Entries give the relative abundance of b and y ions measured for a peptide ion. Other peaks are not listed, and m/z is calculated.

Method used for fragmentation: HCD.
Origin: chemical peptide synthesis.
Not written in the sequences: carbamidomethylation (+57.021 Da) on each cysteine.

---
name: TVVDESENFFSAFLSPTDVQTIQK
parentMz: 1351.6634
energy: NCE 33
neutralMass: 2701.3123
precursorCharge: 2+
peaks:
  - [147.11, 138, "y1+"]
  - [201.12, 360, "b2+"]
  - [275.17, 224, "y2+"]
  - [388.26, 193, "y3+"]
  - [415.22, 64, "b4+"]
  - [489.30, 279, "y4+"]
  - [544.26, 75, "b5+"]
  - [617.36, 241, "y5+"]
  - [631.29, 96, "b6+"]
  - [716.43, 358, "y6+"]
  - [1021.45, 241, "b9+"]
  - [1029.56, 1000, "y9+"]
  - [1116.59, 920, "y10+"]
  - [1229.67, 421, "y11+"]
  - [1376.74, 318, "y12+"]
  - [1447.78, 214, "y13+"]
  - [1534.81, 274, "y14+"]
  - [1681.88, 159, "y15+"]

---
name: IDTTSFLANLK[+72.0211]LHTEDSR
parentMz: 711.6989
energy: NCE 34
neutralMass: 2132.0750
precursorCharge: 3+
peaks:
  - [175.12, 1000, "y1+"]
  - [229.12, 611, "b2+"]
  - [262.15, 827, "y2+"]
  - [330.17, 147, "b3+"]
  - [377.18, 211, "y3+"]
  - [678.35, 503, "y11++"]
  - [734.89, 286, "y12++"]
  - [744.33, 522, "y6+"]
  - [808.43, 283, "y13++"]
  - [857.41, 500, "y7+"]
  - [1057.53, 374, "y8+"]
  - [1170.61, 189, "y9+"]
  - [1284.65, 260, "y10+"]
  - [1355.69, 298, "y11+"]

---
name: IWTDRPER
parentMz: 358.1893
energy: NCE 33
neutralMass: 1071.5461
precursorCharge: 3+
peaks:
  - [175.12, 1000, "y1+"]
  - [201.11, 8, "y3++"]
  - [279.16, 824, "y4++"]
  - [300.17, 13, "b2+"]
  - [304.16, 37, "y2+"]
  - [336.67, 100, "y5++"]
  - [336.68, 100, "b5++"]
  - [387.20, 724, "y6++"]
  - [401.21, 581, "y3+"]
  - [401.22, 581, "b3+"]
  - [480.24, 838, "y7++"]
  - [516.25, 14, "b4+"]
  - [557.32, 17, "y4+"]
  - [672.34, 10, "y5+"]
  - [672.35, 10, "b5+"]
  - [773.39, 123, "y6+"]

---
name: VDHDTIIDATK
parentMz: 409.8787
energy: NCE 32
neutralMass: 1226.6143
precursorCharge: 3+
peaks:
  - [147.11, 388, "y1+"]
  - [215.10, 19, "b2+"]
  - [217.62, 14, "y4++"]
  - [234.10, 10, "b4++"]
  - [248.16, 422, "y2+"]
  - [274.16, 102, "y5++"]
  - [284.62, 70, "b5++"]
  - [319.20, 405, "y3+"]
  - [330.70, 3, "y6++"]
  - [352.16, 76, "b3+"]
  - [434.22, 1000, "y4+"]
  - [438.74, 5, "y8++"]
  - [455.22, 6, "b8++"]
  - [467.19, 169, "b4+"]
  - [507.27, 28, "y9++"]
  - [547.31, 792, "y5+"]
  - [564.78, 74, "y10++"]
  - [568.24, 660, "b5+"]
  - [660.39, 35, "y6+"]
  - [681.32, 435, "b6+"]
  - [761.44, 13, "y7+"]
  - [876.47, 14, "y8+"]
  - [909.43, 7, "b8+"]

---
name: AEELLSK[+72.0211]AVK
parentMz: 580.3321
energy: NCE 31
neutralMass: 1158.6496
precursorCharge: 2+
peaks:
  - [147.11, 639, "y1+"]
  - [201.09, 1000, "b2+"]
  - [246.18, 117, "y2+"]
  - [317.22, 105, "y3+"]
  - [330.13, 574, "b3+"]
  - [443.21, 82, "b4+"]
  - [517.33, 104, "y4+"]
  - [556.30, 14, "b5+"]
  - [604.37, 579, "y5+"]
  - [643.33, 22, "b6+"]
  - [717.45, 769, "y6+"]
  - [830.53, 224, "y7+"]
  - [843.45, 19, "b7+"]
  - [914.48, 26, "b8+"]
  - [959.58, 541, "y8+"]
  - [1013.55, 6, "b9+"]

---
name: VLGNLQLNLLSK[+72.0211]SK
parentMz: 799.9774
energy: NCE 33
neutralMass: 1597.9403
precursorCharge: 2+
peaks:
  - [147.11, 365, "y1+"]
  - [213.16, 489, "b2+"]
  - [234.14, 536, "y2+"]
  - [270.18, 193, "b3+"]
  - [384.22, 148, "b4+"]
  - [434.26, 232, "y3+"]
  - [497.31, 173, "b5+"]
  - [521.29, 744, "y4+"]
  - [634.38, 385, "y5+"]
  - [747.46, 298, "y6+"]
  - [861.50, 861, "y7+"]
  - [974.59, 1000, "y8+"]
  - [1102.65, 648, "y9+"]
  - [1215.73, 280, "y10+"]
  - [1386.80, 444, "y12+"]

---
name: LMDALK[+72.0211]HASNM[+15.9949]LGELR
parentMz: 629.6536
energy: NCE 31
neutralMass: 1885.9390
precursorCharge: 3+
peaks:
  - [175.12, 438, "y1+"]
  - [245.13, 315, "b2+"]
  - [288.20, 479, "y2+"]
  - [360.16, 268, "b3+"]
  - [367.70, 5, "y6++"]
  - [417.25, 83, "y3+"]
  - [424.72, 16, "y7++"]
  - [431.20, 131, "b4+"]
  - [474.27, 492, "y4+"]
  - [503.75, 16, "y9++"]
  - [520.27, 46, "b9++"]
  - [544.28, 92, "b5+"]
  - [572.28, 392, "y10++"]
  - [577.29, 3, "b10++"]
  - [587.35, 205, "y5+"]
  - [650.80, 26, "b11++"]
  - [672.34, 463, "y11++"]
  - [728.88, 86, "y12++"]
  - [734.39, 173, "y6+"]
  - [764.40, 236, "y13++"]
  - [821.91, 1000, "y14++"]
  - [848.43, 53, "y7+"]
  - [887.43, 260, "y15++"]
  - [935.46, 226, "y8+"]
  - [952.49, 21, "b8+"]
  - [1006.50, 552, "y9+"]
  - [1143.56, 251, "y10+"]
  - [1153.57, 7, "b10+"]
  - [1343.67, 26, "y11+"]
  - [1599.75, 15, "b14+"]

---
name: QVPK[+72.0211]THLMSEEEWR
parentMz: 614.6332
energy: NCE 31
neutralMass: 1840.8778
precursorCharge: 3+
peaks:
  - [175.12, 422, "y1+"]
  - [228.13, 248, "b2+"]
  - [310.15, 35, "y4++"]
  - [325.19, 101, "b3+"]
  - [361.20, 177, "y2+"]
  - [382.21, 50, "b6++"]
  - [418.18, 13, "y6++"]
  - [490.24, 68, "y3+"]
  - [525.30, 32, "b4+"]
  - [608.77, 61, "y9++"]
  - [619.28, 96, "y4+"]
  - [659.30, 4, "y10++"]
  - [748.33, 34, "y5+"]
  - [759.36, 230, "y11++"]
  - [763.41, 67, "b6+"]
  - [807.88, 1000, "y12++"]
  - [835.36, 260, "y6+"]
  - [966.40, 280, "y7+"]
  - [1079.48, 178, "y8+"]
  - [1216.54, 113, "y9+"]
  - [1317.59, 98, "y10+"]
  - [1517.71, 11, "y11+"]

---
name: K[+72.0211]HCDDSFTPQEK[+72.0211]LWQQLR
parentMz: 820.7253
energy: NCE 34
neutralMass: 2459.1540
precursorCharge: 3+
peaks:
  - [175.12, 409, "y1+"]
  - [288.20, 195, "y2+"]
  - [338.18, 419, "b2+"]
  - [416.26, 290, "y3+"]
  - [498.21, 51, "b3+"]
  - [522.30, 21, "y7++"]
  - [544.32, 471, "y4+"]
  - [699.38, 302, "y10++"]
  - [730.40, 1000, "y5+"]
  - [843.48, 642, "y6+"]
  - [981.98, 31, "y15++"]
  - [1043.60, 463, "y7+"]
  - [1172.64, 493, "y8+"]
  - [1300.70, 177, "y9+"]
  - [1397.75, 389, "y10+"]